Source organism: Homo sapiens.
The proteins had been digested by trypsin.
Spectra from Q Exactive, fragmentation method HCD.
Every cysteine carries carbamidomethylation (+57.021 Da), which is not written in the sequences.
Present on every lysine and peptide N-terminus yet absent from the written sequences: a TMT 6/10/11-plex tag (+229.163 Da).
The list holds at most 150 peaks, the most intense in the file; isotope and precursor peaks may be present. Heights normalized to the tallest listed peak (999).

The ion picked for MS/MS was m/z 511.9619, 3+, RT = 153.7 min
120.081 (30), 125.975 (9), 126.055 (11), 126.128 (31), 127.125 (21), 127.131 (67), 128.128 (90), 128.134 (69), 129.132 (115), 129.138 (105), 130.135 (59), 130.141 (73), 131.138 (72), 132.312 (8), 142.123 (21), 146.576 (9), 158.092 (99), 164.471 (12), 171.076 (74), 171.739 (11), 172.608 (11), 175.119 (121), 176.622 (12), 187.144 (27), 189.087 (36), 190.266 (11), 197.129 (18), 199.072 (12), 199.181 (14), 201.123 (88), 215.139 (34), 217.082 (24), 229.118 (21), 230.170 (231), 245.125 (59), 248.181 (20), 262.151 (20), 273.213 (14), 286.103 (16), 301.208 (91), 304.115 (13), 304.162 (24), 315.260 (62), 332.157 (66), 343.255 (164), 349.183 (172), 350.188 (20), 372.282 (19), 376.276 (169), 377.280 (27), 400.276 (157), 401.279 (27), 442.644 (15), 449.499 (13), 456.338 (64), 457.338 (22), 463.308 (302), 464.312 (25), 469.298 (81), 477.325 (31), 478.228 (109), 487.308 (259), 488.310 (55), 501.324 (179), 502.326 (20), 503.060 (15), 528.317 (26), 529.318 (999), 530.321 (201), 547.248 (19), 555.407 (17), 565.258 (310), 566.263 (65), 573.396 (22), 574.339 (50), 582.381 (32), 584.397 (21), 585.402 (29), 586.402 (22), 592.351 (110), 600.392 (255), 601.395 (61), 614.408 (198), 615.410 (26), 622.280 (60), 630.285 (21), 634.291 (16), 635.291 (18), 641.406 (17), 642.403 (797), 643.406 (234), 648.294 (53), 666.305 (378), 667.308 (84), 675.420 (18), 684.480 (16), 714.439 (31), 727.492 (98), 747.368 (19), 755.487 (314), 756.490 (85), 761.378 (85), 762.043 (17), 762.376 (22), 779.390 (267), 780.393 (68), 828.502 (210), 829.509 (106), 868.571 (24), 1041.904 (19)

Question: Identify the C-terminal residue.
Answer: The residue is arginine (R).

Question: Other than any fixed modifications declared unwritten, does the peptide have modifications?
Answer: No, none.

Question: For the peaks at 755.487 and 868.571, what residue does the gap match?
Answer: Between the peaks lies a gap of 113.084, matching leucine or isoleucine (L/I), for which the residue mass is 113.084.

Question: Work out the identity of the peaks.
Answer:
175.119  y1 +R
262.151  y2 +S
349.183  y3 +S
478.228  y4 +E
565.258  y5 +S
666.305  y6 +T
779.390  y7 +L
343.255  b1 +L
400.276  b2 +G
529.318  b3 +E
642.403  b4 +L
755.487  b5 +I
868.571  b6 +L
158.092  y1-NH3
245.125  y2-NH3
332.157  y3-NH3
547.248  y5-H2O
648.294  y6-H2O
761.378  y7-H2O
315.260  a1
372.282  a2
501.324  a3
614.408  a4
727.492  a5
171.076  int(TS-H2O)
187.144  int(LT-CO)
189.087  int(TS)
197.129  int(LT-H2O)
199.072  int(SE-H2O)
215.139  int(LT)
217.082  int(SE)
286.103  int(SES-H2O)
304.115  int(SES)
230.170  intact tag
126.128  reporter ion
127.125  reporter ion
127.131  reporter ion
128.128  reporter ion
128.134  reporter ion
129.132  reporter ion
129.138  reporter ion
130.135  reporter ion
130.141  reporter ion
131.138  reporter ion
350.188  y3 M+1
401.279  b2 M+1
502.326  a3 M+1
530.321  b3 M+1
566.263  y5 M+1
615.410  a4 M+1
643.406  b4 M+1
667.308  y6 M+1
756.490  b5 M+1
762.376  y7-H2O M+1
780.393  y7 M+1

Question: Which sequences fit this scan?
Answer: LGELILTSESSR
Posterior probability: 99%

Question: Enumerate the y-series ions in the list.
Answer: y1, y2, y3, y4, y5, y6 and y7.

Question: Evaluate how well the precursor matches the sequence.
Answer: The mass error is +1.7 ppm, as the calculated m/z is 511.9610.

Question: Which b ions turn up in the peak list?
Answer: b1, b2, b3, b4, b5 and b6.

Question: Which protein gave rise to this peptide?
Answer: Large ribosomal subunit protein mL62 (MRPL58, Q14197), residues 130 to 141.